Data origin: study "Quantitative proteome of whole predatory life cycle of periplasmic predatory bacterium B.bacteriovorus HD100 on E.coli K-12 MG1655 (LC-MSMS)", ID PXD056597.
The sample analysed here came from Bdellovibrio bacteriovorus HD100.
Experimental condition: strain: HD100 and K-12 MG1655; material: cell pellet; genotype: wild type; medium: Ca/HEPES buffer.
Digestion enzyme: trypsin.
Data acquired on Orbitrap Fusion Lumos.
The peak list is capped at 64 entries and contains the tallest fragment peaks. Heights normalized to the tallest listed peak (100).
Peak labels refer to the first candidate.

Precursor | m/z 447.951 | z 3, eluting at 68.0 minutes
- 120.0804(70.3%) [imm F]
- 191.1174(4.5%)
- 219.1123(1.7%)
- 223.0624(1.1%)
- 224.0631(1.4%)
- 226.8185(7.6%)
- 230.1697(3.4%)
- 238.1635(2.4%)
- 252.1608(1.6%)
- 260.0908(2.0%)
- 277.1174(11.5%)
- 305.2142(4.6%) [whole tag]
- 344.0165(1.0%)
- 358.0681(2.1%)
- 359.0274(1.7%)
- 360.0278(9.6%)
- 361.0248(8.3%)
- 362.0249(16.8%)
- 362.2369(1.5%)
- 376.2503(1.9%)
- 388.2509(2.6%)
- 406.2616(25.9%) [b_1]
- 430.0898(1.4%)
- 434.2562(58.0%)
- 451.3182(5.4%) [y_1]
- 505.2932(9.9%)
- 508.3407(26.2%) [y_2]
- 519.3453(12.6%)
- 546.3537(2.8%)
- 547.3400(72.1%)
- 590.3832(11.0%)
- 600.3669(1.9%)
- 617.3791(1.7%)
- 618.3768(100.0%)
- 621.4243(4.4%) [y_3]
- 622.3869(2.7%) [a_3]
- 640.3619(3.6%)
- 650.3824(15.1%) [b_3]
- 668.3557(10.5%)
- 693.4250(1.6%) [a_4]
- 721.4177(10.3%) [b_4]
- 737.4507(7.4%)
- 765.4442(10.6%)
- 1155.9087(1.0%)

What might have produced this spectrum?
{"(tmtpro)-TPFALGK(tmtpro)": 0.98}

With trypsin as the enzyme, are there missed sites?
None present.

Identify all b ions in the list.
b1, b3 and b4.

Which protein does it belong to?
Uncharacterized protein (Bd3133, Q6MIM1), residues 113 to 119.